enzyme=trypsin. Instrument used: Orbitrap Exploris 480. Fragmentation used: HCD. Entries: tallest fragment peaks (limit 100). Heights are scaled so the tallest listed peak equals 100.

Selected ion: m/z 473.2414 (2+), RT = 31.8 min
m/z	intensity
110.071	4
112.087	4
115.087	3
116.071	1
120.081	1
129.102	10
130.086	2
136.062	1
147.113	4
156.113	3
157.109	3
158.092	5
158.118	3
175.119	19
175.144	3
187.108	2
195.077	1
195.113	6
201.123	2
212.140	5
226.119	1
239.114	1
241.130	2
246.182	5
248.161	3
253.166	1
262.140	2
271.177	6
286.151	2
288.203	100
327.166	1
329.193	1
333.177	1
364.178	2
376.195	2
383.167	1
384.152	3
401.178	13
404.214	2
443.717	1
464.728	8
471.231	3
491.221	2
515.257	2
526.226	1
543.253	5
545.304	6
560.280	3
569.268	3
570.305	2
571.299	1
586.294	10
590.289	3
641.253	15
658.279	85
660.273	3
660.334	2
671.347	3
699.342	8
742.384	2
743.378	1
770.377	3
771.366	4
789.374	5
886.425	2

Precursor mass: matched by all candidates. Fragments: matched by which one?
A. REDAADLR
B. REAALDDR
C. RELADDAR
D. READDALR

Best fit: A

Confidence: firm, 99%
Fragment matches: 112.087 is imm R-NH3; 157.109 is y1-H2O; 158.092 is y1-NH3; 175.119 is y1; 271.177 is y2-NH3; 286.151 is b2; 288.203 is y2; 383.167 is b3-H2O; 384.152 is b3-NH3; 401.178 is b3; 464.728 is precursor-NH3(2+); 515.257 is a5; 526.226 is b5-NH3; 543.253 is b5; 545.304 is y5; 641.253 is b6-NH3; 658.279 is b6; 660.334 is y6; 771.366 is b7; 789.374 is y7